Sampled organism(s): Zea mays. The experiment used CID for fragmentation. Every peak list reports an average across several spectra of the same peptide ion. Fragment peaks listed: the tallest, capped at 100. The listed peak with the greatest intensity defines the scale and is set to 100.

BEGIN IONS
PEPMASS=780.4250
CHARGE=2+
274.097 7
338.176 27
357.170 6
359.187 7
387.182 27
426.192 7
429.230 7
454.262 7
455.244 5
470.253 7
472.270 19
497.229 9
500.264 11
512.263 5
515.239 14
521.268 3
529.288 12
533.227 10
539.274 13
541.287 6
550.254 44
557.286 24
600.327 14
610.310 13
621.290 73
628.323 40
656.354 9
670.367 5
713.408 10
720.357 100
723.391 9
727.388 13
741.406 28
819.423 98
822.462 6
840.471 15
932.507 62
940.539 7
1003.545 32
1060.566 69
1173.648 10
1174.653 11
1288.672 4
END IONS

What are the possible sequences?
LASDLGALVVAPDYR (prob. 0.99)

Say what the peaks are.
int ASD = 274.10 | y(2) = 338.18 | int DLGA = 357.17 | a(4) = 359.19 | b(4) = 387.18 | a(5) = 472.27 | b(5) = 500.26 | a(6) = 529.29 | y(4)-NH3 = 533.23 | b(6)-H2O = 539.27 | y(4) = 550.25 | b(6) = 557.29 | a(7) = 600.33 | b(7)-H2O = 610.31 | y(5) = 621.29 | b(7) = 628.32 | a(8) = 713.41 | y(6) = 720.36 | b(8)-H2O = 723.39 | b(8) = 741.41 | y(7) = 819.42 | b(9)-H2O = 822.46 | b(9) = 840.47 | y(8) = 932.51 | y(9) = 1003.55 | y(10) = 1060.57 | y(11) = 1173.65 | y(11) M+1 = 1174.65 | y(12) = 1288.67

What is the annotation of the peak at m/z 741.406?
The peak at m/z 741.406 is the ion b(8), which here means the first 8 residues (LASDLGAL), charge 1+.